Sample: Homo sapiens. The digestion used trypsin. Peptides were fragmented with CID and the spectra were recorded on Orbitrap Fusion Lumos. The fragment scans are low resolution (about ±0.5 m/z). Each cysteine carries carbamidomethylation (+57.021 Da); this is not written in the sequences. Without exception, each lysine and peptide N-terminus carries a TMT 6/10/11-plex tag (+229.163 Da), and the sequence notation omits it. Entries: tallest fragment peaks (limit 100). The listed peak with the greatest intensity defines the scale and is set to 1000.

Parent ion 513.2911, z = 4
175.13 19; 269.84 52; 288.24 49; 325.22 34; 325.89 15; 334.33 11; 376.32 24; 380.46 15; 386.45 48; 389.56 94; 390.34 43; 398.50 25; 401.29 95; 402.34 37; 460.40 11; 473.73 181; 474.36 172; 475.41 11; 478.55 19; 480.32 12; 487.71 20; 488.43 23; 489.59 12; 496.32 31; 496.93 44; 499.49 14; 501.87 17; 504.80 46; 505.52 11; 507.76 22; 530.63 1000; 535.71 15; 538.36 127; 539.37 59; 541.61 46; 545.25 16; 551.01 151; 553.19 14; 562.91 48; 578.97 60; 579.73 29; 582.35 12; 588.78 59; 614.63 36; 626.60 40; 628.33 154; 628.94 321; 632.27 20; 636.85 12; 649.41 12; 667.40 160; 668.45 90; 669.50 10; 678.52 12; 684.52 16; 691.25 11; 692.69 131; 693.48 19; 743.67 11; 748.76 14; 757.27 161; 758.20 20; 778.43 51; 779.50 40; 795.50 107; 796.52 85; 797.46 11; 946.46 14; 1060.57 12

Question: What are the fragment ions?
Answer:
m/z 288.24: y2 +LR
m/z 401.29: y3 +L
m/z 538.36: y4 +H
m/z 269.84: y4^2
m/z 667.40: y5 +E
m/z 795.50: y6 +Q
m/z 398.50: y6^2
m/z 496.32: y8^2 +PV
m/z 473.73: b6^2
m/z 530.63: b7^2 +I
m/z 578.97: b8^2 +P
m/z 628.33: b9^2 +V
m/z 692.69: b10^2 +Q
m/z 757.27: b11^2 +E
m/z 551.01: b12^3 +H
m/z 778.43: y6-17
m/z 539.37: y4 iso1
m/z 668.45: y5 iso1

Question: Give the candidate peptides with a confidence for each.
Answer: RPNYGEIPVQEHLLR
Assignment confidence: 0.99
Close rivals: -

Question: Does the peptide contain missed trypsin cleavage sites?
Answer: No missed sites.

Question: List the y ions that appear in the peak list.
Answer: y2, y3, y4, y5, y6 and y8.

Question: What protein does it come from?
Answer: Cytospin-A (SPECC1L, Q69YQ0), residues 905 to 919.